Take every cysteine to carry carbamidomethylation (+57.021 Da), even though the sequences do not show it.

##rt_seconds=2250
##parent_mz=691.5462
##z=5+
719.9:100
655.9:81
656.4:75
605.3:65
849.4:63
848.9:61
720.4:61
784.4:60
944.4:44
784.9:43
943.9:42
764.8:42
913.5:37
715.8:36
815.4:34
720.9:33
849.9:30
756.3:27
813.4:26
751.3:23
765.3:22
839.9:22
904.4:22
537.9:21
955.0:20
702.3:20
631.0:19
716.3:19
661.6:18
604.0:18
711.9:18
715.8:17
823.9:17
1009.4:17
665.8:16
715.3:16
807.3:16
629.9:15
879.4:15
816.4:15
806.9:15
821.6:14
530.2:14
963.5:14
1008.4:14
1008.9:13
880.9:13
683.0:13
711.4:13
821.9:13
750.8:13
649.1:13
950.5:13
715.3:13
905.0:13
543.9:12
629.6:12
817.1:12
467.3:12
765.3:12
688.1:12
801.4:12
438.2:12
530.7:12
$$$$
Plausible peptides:
* AVEECHGKFIEEVTQEEQTLYVQRFQKK | 90%
Chemical formula: C152H237N41O49S
Theoretical neutral mass: 3452.7035 Da
Explained intensity: 35%
Cleavages seen: 7 of 27
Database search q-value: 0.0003
Order taken from the database: A1-V13, L20-K28
Ions assigned:
y9++	605.3
y10++ +T	655.9
y11++ +Q	719.9
y12++ +E	784.4
y14++ +QE	913.5
y15++ +T	963.5
b13++	764.8
b14++ +T	815.4
b15++ +Q	879.4
b16++ +E	944.4
b17++ +E	1008.4
y13++ or y20+++	848.9
parent-H2O^5	688.1

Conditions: Organism: Euglena gracilis. Experimental condition: strain: NIES-48; material: cells; treatment: aerobic; medium: nitrogen-free modified Cramer-Myers medium pH 3.5; extract: K-epsilon-GG ubiquitin remnant peptide enrichment; method: timsTOF HT, 60 min gradient, DDA. The protease here was trypsin. Low-resolution MS/MS; allow 0.5 m/z on fragment masses.